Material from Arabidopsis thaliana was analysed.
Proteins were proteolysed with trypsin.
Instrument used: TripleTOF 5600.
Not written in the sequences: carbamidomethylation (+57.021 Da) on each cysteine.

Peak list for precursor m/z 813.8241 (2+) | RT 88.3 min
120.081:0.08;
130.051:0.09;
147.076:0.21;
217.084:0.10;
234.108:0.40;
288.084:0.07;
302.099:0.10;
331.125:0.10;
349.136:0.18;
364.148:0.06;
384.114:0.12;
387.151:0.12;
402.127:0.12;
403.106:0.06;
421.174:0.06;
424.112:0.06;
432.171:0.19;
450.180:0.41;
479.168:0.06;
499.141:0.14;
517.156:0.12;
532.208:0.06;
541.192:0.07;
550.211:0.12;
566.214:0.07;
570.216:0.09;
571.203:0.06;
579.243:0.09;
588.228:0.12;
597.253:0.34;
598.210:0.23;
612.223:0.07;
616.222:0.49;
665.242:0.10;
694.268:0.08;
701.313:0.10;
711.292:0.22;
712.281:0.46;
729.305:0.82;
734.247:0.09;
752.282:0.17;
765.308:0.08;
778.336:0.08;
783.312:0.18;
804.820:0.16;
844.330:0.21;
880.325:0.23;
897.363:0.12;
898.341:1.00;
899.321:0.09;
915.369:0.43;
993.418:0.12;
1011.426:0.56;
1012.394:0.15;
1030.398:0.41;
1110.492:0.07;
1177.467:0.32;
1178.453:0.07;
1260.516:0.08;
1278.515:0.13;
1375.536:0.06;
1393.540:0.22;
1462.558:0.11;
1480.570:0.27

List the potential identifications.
{"GGDGDDVIDADFTDSQ": "almost certain, 99%"}

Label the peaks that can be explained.
y1 (147.076); y2 (234.108); y3 (349.136); y4 (450.180); y5 (597.253); y6 (712.281); y7 (783.312); y8 (898.341); y9 (1011.426); y10 (1110.492); b5 (402.127); b6 (517.156); b7 (616.222); b8 (729.305); b9 (844.330); b10 (915.369); b11 (1030.398); b12 (1177.467); b13 (1278.515); b14 (1393.540); b15 (1480.570); y1-NH3 (130.051); y2-NH3 (217.084); y3-H2O (331.125); y4-H2O (432.171); y5-H2O (579.243); y6-H2O (694.268); y7-H2O (765.308); y8-H2O (880.325); y9-H2O (993.418); b5-H2O (384.114); b6-H2O (499.141); b7-H2O (598.210); b8-H2O (711.292); b10-H2O (897.363); b11-H2O (1012.394); b13-H2O (1260.516); b14-H2O (1375.536); b15-H2O (1462.558); a7 (588.228); a8 (701.313); prec-H2O++ (804.820); internal DGD (288.084); internal DAD (302.099); internal DFT (364.148); internal GDDV (387.151); imm F (120.081)

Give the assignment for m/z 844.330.
The annotation at m/z 844.330 is b9, which stands for the first 9 residues (GGDGDDVID), charge 1+.

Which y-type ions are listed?
y1, y2, y3, y4, y5, y6, y7, y8, y9 and y10.

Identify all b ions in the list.
b5, b6, b7, b8, b9, b10, b11, b12, b13, b14 and b15.